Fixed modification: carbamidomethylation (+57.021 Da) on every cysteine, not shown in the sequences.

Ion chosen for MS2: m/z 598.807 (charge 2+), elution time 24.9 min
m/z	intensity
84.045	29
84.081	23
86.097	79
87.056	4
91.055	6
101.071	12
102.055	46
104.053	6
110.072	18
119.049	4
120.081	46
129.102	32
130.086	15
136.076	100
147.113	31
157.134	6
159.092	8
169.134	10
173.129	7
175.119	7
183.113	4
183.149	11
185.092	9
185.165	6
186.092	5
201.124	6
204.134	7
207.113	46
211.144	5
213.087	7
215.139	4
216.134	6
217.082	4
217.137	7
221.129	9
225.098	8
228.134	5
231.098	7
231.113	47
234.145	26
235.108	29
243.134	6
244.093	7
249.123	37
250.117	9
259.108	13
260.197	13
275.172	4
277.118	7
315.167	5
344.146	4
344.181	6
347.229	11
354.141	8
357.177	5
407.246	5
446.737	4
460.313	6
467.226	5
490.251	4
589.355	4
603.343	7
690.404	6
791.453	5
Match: EFETTQ[Deamidated]LLSK
Match probability: 0.99
PTMs: deamidation on Q6
Molecular formula: C53H85N11O20
Explained intensity: 46%
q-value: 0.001
Observed mass: 1195.599 Da
Order taken from the database: E1-F2
Labelled peaks:
m/z 84.045: E-H2O immonium
m/z 84.081: K-NH3 immonium
m/z 86.097: L/I immonium
m/z 102.055: a1
m/z 120.081: F immonium
m/z 129.102: y1-H2O
m/z 130.086: y1-NH3
m/z 147.113: y1
m/z 216.134: y2-H2O
m/z 234.145: y2
m/z 249.123: a2
m/z 259.108: b2-H2O
m/z 277.118: b2
m/z 344.181: TQ[Deamidated]L internal
m/z 347.229: y3
m/z 460.313: y4
m/z 589.355: y5
m/z 690.404: y6
m/z 791.453: y7

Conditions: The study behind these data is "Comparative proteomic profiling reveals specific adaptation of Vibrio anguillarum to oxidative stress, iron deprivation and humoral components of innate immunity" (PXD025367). The study examines how the fish pathogen Vibrio anguillarum adapts its proteome to conditions mimicking vibriosis: growth phase, oxidative stress, iron limitation and exposure to salmon serum (complement). Cell pellets and secretomes were profiled by label-free proteomics. Experimental condition: organism: Vibrio anguillarum. Protein digestion was performed with trypsin. Acquisition: HCD on Q Exactive.